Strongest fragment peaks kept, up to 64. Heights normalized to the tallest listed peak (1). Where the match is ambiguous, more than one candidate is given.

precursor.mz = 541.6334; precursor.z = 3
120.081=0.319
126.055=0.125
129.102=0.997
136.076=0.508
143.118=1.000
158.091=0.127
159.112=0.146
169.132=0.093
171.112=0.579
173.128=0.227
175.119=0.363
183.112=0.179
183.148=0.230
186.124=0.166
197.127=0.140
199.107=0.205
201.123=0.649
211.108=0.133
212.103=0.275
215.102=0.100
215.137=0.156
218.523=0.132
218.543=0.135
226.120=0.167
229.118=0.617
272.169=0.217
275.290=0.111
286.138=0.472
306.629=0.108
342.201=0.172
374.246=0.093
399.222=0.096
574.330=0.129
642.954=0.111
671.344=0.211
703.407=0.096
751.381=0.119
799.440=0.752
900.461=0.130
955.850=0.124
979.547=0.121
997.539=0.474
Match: AVDLLNPTPQAEARK (almost certain)
Calculated mass: 1621.8788 Da
Share of listed intensity explained: 42%
Residues the ladder does not order: A1-V2, L5-N6, P7-T8, P9-Q10, A11-E12, A13-K15
Ion assignments:
120.081=0.319 unassigned
126.055=0.125 unassigned
129.102=0.997 y1-H2O
136.076=0.508 unassigned
143.118=1.000 a2
158.091=0.127 unassigned
159.112=0.146 unassigned
169.132=0.093 unassigned
171.112=0.579 b2
173.128=0.227 unassigned
175.119=0.363 unassigned
183.112=0.179 unassigned
183.148=0.230 unassigned
186.124=0.166 unassigned
197.127=0.140 unassigned
199.107=0.205 unassigned
201.123=0.649 unassigned
211.108=0.133 unassigned
212.103=0.275 unassigned
215.102=0.100 unassigned
215.137=0.156 unassigned
218.523=0.132 unassigned
218.543=0.135 unassigned
226.120=0.167 unassigned
229.118=0.617 unassigned
272.169=0.217 unassigned
275.290=0.111 unassigned
286.138=0.472 b3
306.629=0.108 unassigned
342.201=0.172 internal DLL
374.246=0.093 y3
399.222=0.096 b4
574.330=0.129 y5
642.954=0.111 unassigned
671.344=0.211 unassigned
703.407=0.096 unassigned
751.381=0.119 unassigned
799.440=0.752 y7
900.461=0.130 unassigned
955.850=0.124 unassigned
979.547=0.121 unassigned
997.539=0.474 y9

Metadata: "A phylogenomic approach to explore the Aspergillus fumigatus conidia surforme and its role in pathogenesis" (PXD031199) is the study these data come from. Peptides were generated by digestion with trypsin. Mass spectrometer: Q Exactive HF.